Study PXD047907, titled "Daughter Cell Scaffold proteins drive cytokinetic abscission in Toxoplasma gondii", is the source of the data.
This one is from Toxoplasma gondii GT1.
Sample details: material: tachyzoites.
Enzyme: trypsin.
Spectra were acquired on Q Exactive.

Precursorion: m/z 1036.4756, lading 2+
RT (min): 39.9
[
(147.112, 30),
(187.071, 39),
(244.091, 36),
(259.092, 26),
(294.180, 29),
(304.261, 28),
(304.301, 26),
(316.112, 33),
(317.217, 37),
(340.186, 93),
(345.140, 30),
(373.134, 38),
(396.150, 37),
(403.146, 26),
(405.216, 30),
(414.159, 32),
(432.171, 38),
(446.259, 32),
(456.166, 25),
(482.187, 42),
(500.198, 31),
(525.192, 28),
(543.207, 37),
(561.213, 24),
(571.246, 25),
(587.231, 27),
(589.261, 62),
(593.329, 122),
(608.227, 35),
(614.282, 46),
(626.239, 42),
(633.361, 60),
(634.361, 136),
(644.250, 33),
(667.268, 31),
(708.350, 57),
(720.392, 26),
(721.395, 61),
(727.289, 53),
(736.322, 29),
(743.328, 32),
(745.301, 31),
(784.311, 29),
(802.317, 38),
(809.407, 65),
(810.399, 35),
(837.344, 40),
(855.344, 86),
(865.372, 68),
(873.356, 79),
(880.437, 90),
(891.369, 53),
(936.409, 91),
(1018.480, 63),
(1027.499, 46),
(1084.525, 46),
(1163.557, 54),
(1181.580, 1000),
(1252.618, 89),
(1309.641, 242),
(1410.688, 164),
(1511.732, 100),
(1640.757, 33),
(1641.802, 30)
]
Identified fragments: 147.11 = y1, 187.07 = int(GE), 244.09 = int(GGE), 259.09 = int(EE), 316.11 = int(GEE), 317.22 = y3, 345.14 = int(TGGE), 373.13 = int(GGEE), 414.16 = b5-H2O, 432.17 = b5, 446.26 = y4, 543.21 = b6-H2O, 561.21 = b6, 589.26 = int(PGFATD), 593.33 = y5, 644.25 = b7-H2O, 708.35 = y6, 745.30 = b8-H2O, 802.32 = b9-H2O, 809.41 = y7, 873.36 = b10-H2O, 880.44 = y8, 891.37 = b10, 1027.50 = y9, 1084.53 = y10, 1163.56 = y11-H2O, 1181.58 = y11, 1252.62 = y12, 1309.64 = y13, 1410.69 = y14, 1511.73 = y15, 1640.76 = y16
Call: STGGEETTGAPGFATDFEAVK
Posterior probability: 0.99
Competing matches: nothing close
Modifications: none
Chemical formula: C89H134N22O35
Bonds covered: 15 of 20
Protein match: RNA helicase (TGGT1_220860, A0A125YVU2)
Position in protein: 75-95
Neutral mass: 2070.937 Da
Order not fixed by the main ion series: S1-E5, A19-V20